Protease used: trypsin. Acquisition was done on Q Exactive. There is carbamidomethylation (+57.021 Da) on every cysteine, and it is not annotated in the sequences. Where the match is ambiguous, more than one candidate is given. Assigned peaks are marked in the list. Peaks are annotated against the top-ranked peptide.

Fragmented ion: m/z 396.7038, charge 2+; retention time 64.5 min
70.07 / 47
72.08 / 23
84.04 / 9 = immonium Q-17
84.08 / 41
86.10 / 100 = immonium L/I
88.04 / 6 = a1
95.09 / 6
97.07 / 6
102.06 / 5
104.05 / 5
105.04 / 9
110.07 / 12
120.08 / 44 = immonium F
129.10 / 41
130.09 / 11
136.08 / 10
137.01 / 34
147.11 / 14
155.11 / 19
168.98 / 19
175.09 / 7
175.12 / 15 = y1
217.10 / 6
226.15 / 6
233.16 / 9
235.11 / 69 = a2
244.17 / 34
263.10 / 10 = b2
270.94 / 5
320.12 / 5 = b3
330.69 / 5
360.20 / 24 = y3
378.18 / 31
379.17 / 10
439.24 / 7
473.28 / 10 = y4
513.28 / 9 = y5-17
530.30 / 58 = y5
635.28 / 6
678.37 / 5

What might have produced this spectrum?
DFGLGQR
Confidence: near certain

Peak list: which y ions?
y1, y3, y4 and y5.

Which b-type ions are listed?
b2 and b3.